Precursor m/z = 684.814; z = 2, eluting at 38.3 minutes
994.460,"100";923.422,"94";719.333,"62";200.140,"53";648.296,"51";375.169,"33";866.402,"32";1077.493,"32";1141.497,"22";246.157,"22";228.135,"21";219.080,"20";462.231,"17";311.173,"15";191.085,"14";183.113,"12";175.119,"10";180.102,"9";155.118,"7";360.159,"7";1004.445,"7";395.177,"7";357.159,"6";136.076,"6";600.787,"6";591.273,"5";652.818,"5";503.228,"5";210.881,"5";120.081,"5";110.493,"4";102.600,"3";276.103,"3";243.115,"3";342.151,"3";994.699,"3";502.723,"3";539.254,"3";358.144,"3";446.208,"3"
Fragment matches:
  175.119 y1+ +R
  246.157 y2+ +A
  462.231 y4+ +SE
  591.273 y5+ +E
  648.296 y6+ +G
  719.333 y7+ +A
  866.402 y8+ +F
  923.422 y9+ +G
  994.460 y10+ +A
  1141.497 y11+ +M[Oxidation]
  228.135 b2+ +NL
  375.169 b3+ +M[Oxidation]
  446.208 b4+ +A
  503.228 b5+ +G
  1077.493 y11-CH4SO+
  311.173 b3-CH4SO+
  357.159 b3-H2O+
  358.144 b3-NH3+
  200.140 a2+
  652.818 parent-CH4SO++
  191.085 int. M[Oxidation]A-CO
  219.080 int. M[Oxidation]A
  276.103 int. M[Oxidation]AG
  120.081 immonium F
Peptide candidates:
1. NLM[Oxidation]AGFAGESEAR, 0.99
PTMs: oxidation on M3 | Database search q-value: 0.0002 | Taxon: Clostridioides difficile | Precursor neutral mass: 1367.613 Da | Stretches of unproven order: N1-L2, S10-E11

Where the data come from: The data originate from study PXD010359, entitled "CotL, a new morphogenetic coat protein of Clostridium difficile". Source species: Clostridioides difficile 630. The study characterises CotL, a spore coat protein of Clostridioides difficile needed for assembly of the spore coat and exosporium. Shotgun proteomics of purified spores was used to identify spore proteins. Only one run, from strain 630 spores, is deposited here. Proteolytic enzyme: trypsin. Precursors were fragmented using HCD; instrument: Q Exactive HF.